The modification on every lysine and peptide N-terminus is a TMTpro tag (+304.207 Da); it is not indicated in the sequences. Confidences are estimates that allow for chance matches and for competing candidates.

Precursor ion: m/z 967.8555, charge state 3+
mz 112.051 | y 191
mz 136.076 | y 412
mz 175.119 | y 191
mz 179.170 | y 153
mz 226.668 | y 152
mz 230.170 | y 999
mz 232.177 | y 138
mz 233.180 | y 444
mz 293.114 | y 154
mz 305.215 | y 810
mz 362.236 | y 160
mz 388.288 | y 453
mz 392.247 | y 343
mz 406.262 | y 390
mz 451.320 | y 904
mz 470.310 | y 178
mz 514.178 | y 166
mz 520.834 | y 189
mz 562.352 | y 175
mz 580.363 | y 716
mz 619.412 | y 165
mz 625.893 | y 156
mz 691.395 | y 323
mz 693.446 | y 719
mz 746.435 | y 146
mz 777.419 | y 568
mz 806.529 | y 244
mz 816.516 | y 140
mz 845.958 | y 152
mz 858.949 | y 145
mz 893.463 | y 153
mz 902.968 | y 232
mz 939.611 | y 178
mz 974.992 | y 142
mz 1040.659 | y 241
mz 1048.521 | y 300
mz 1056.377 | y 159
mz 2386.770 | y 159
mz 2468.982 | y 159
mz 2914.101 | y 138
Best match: TTKTPEDGDYSYEIIEK
Chance of being right: 0.99
Close rivals: none
Error: -1.0 ppm
Protein match: Microtubule-associated protein 1B (MAP1B, P46821)
Residues: 1929-1945
Taxon: Homo sapiens
Explained peaks:
451.32,y1
305.22,intact tag
693.45,y3
580.36,y2
777.42,b9^2
136.08,imm(Y)
406.26,b1
691.40,b7^2
1048.52,b13^2
806.53,y4
1040.66,b4
520.83,b4^2
939.61,b3
470.31,b3^2
562.35,y2-H2O
514.18,int PEDGD
293.11,int YE
893.46,b11-H2O^2
858.95,b10^2
974.99,b12-H2O^2

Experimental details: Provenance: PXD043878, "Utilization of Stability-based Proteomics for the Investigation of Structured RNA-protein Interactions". The sample analysed here came from Homo sapiens. The sample: strain: LNCaP; material: nuclear lysate. Enzyme used for proteolysis: trypsin. Instrument: Orbitrap Exploris 480, HCD.